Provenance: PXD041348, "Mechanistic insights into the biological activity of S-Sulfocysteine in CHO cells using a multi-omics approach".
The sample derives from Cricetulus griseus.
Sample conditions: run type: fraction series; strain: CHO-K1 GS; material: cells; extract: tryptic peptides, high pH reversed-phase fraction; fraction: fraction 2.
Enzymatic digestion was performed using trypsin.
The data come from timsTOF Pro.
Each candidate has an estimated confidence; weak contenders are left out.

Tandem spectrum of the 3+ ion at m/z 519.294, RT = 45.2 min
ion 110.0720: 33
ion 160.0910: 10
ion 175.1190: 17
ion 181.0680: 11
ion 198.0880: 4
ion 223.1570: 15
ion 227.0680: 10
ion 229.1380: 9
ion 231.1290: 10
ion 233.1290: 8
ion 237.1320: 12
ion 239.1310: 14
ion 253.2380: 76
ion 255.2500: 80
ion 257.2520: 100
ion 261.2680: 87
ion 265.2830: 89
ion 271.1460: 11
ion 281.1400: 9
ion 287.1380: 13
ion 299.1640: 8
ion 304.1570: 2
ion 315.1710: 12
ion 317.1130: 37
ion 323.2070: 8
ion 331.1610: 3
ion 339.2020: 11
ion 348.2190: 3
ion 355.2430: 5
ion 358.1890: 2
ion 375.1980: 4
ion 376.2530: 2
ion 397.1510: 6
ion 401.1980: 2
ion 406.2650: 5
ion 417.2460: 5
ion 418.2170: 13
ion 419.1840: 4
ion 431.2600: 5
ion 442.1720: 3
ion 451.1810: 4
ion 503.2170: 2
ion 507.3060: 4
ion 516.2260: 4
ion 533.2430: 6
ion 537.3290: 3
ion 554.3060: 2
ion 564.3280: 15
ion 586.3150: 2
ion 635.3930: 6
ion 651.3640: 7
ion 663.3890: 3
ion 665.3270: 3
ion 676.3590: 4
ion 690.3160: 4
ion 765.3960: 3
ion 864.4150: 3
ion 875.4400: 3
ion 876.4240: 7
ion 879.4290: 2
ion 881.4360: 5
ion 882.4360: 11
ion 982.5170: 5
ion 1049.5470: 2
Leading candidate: (+304.21)-TTGVQNPHIER (strong, 90%)
Molecular formula: C60[13C]7H111N19[15N]2O21 | Cleavages seen: 10 of 10 | Precursor neutral mass: 1554.860 Da | Residues whose order the peaks leave open: none
Explained peaks: 110.0720 -> immonium H | 175.1190 -> y1 | 287.1380 -> y2-NH3 | 304.1570 -> y2 | 406.2650 -> b1 | 417.2460 -> y3 | 507.3060 -> b2 | 554.3060 -> y4 | 564.3280 -> b3 | 651.3640 -> y5 | 663.3890 -> b4 | 765.3960 -> y6 | 875.4400 -> y7-H2O | 876.4240 -> y7-NH3 | 1049.5470 -> y9